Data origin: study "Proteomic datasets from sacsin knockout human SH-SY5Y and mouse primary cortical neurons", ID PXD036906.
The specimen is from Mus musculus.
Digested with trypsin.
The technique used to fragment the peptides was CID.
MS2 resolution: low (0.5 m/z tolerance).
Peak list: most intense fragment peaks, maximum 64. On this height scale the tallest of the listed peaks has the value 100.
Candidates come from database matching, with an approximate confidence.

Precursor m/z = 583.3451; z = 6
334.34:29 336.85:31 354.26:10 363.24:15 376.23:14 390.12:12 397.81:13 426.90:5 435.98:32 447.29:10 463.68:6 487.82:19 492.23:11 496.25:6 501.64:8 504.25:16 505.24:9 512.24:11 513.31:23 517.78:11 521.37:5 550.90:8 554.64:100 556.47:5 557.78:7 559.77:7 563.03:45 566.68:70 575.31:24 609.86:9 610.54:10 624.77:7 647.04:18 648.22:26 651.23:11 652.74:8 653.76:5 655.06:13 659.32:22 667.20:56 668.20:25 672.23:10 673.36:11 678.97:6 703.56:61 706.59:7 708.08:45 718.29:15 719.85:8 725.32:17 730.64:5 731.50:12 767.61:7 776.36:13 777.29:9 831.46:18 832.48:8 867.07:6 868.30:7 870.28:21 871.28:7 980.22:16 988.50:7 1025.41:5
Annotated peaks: y4^2+ at 336.85; y1 at 376.23; y6^2+ at 435.98; y7^2+ at 492.23; y2 at 504.25; y3 at 575.31; b5 at 667.20; b5 isotope at 668.20; y4 at 672.23; y20^3+ at 868.30
Candidate peptides:
1. [+229.1629]-GPAVLPEPLK[+229.1629]PQAAFPQQPSLPTPAQK[+229.1629], 0.90
Elemental formula: C154[13C]12H267N36[15N]3O42; Precursor mass error: -0.0 ppm; Matched intensity: 21%; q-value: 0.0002; From protein: Synaptojanin-1 (Synj1, Q8CHC4); Measured neutral mass: 3494.027 Da